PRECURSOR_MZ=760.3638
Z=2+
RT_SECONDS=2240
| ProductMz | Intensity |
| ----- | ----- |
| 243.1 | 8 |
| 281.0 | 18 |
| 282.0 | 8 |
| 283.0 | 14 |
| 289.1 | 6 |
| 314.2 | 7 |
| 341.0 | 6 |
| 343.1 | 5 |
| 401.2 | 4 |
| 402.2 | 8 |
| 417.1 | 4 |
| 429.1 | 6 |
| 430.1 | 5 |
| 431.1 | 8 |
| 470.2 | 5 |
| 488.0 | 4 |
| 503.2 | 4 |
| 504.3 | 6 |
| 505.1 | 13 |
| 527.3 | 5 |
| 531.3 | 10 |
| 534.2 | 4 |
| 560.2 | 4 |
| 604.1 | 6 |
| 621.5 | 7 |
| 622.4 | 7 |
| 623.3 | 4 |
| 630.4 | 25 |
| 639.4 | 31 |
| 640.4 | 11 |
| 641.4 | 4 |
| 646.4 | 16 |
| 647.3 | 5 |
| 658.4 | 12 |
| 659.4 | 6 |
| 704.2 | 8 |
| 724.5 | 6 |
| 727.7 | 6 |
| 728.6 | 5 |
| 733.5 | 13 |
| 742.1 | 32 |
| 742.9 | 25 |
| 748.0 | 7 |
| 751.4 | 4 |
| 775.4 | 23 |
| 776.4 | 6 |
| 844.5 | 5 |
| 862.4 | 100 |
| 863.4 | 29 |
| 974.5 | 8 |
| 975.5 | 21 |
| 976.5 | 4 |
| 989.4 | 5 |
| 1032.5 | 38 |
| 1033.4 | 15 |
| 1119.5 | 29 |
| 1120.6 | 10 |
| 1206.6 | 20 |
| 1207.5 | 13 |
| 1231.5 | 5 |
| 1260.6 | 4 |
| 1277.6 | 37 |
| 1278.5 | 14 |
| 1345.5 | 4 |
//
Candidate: IEASSGLSEDEINR
How sure: 0.99
PTMs: none | Precursor mass error: -2.1 ppm | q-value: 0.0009 | Measured neutral mass: 1518.713 Da | Residues whose order the peaks leave open: I1-E2
Fragment ions: 243.1 [b(2)+] | 289.1 [y(2)+] | 314.2 [b(3)+] | 401.2 [b(4)+] | 402.2 [y(3)+] | 470.2 [b(5)-H2O+] | 527.3 [b(6)-H2O+] | 531.3 [y(4)+] | 630.4 [a(7)+ or y(12)-H2O++] | 639.4 [y(12)++] | 646.4 [y(5)+] | 647.3 [y(5)+ isotope] | 658.4 [b(7)+] | 659.4 [b(7)+ isotope] | 751.4 [p-H2O++] | 775.4 [y(6)+] | 776.4 [y(6)+ isotope] | 844.5 [y(7)-H2O+] | 862.4 [y(7)+] | 863.4 [y(7)+ isotope] | 975.5 [y(8)+] | 976.5 [y(8)+ isotope] | 989.4 [b(10)+] | 1032.5 [y(9)+] | 1033.4 [y(9)+ isotope] | 1119.5 [y(10)+] | 1120.6 [y(10)+ isotope] | 1206.6 [y(11)+] | 1207.5 [y(11)+ isotope] | 1231.5 [b(12)+] | 1260.6 [y(12)-NH3+] | 1277.6 [y(12)+] | 1278.5 [y(12)+ isotope] | 1345.5 [b(13)+]

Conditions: The digest was prepared with trypsin. Measured on LTQ Orbitrap Velos (CID). Expect fragment mass errors of up to 0.5 m/z.